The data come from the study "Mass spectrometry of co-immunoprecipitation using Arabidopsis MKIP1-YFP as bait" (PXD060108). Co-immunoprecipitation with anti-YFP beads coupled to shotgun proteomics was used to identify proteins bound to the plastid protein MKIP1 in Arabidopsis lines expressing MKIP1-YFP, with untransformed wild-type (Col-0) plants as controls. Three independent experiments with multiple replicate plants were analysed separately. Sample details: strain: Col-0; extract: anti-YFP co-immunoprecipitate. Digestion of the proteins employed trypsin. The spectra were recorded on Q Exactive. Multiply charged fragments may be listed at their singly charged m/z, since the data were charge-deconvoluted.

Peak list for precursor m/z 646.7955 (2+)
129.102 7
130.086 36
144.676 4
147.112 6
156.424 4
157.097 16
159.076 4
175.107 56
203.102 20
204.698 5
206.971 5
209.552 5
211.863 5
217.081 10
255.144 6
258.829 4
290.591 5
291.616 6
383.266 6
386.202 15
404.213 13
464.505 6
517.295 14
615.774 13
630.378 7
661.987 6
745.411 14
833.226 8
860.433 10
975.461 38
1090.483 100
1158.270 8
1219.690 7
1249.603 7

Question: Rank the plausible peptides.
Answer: TTDDDDLLEQK
Reliability: 0.99

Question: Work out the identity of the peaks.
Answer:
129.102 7 y1-H2O
130.086 36 y1-NH3
144.676 4 ?
147.112 6 y1
156.424 4 ?
157.097 16 ?
159.076 4 ?
175.107 56 a2
203.102 20 b2
204.698 5 ?
206.971 5 ?
209.552 5 ?
211.863 5 ?
217.081 10 TD internal
255.144 6 ?
258.829 4 ?
290.591 5 ?
291.616 6 ?
383.266 6 ?
386.202 15 y3-H2O
404.213 13 y3
464.505 6 ?
517.295 14 y4
615.774 13 ?
630.378 7 y5
661.987 6 ?
745.411 14 y6
833.226 8 ?
860.433 10 y7
975.461 38 y8
1090.483 100 y9
1158.270 8 ?
1219.690 7 ?
1249.603 7 ?

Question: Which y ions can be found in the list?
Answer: y1, y3, y4, y5, y6, y7, y8 and y9.

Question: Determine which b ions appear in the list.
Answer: b2.

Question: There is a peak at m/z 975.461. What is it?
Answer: m/z 975.461: y8, the last 8 residues (DDDLLEQK), charge 1+.

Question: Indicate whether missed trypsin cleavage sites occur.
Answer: Zero.